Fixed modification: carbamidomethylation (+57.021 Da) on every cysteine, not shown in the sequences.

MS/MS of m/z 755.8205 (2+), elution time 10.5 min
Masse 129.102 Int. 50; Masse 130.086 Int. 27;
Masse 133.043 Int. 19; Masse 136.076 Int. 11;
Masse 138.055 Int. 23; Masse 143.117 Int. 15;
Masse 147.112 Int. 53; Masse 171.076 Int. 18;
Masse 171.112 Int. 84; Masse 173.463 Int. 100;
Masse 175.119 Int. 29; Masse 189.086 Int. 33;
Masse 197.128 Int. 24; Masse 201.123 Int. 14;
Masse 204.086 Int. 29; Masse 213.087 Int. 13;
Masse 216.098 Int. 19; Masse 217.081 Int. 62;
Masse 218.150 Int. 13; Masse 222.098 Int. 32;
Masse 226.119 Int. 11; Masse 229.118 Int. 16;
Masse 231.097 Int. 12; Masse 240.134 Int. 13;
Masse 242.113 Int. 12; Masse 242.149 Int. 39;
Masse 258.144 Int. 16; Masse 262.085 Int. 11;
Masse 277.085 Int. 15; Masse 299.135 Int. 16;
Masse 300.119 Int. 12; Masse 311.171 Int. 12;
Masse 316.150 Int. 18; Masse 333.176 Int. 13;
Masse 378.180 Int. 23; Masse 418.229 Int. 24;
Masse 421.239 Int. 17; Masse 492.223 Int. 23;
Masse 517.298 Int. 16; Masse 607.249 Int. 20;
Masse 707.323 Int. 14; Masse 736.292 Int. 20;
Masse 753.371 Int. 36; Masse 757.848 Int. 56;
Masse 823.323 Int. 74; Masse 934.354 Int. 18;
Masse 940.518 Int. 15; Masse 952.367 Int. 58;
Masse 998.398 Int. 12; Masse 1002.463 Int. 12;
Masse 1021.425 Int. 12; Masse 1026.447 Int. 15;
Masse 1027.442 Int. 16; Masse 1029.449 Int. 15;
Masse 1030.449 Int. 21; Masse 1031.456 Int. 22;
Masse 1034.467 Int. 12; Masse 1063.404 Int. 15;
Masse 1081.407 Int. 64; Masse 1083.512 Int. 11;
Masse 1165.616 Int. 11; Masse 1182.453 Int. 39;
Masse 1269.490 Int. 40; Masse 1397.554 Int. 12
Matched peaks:
* 147.112 = y1
* 218.150 = y2
* 378.180 = y3
* 492.223 = y4
* 607.249 = y5
* 736.292 = y6
* 823.323 = y7
* 952.367 = y8
* 1081.407 = y9
* 1182.453 = y10
* 1269.490 = y11
* 1397.554 = y13
* 171.112 = b2
* 242.149 = b3
* 129.102 = y1-18
* 130.086 = y1-17
* 201.123 = y2-17
* 934.354 = y8-18
* 1063.404 = y9-18
* 311.171 = b4-18
* 143.117 = a2
* 171.076 = internal ST-18
* 189.086 = internal ST
* 213.087 = internal TE-18
* 216.098 = internal GAS
* 217.081 = internal ES
* 231.097 = internal TE
* 133.043 = imm(C(cam))
Plausible peptides:
  LGASTEESEDNCAK (99%)
Mods: only the fixed ones | Monoisotopic mass: 1509.6253 Da | Mass error: +0.7 ppm | Intensity explained: 55% | Cleavages seen: 13 of 13 | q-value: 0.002 | Precursor neutral mass: 1509.626 Da

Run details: Mouse cecal microbial communities were incubated anaerobically in diluted medium with inulin, either unlabeled or uniformly 13C-labeled, to trace substrate assimilation into proteins by proteomic stable isotope probing. Samples were taken over a 24-hour time course (0–24 h) with biological replicates and analysed by label-free metaproteomics. Cleavage enzyme: trypsin. How were the spectra acquired? On Orbitrap Fusion, using HCD.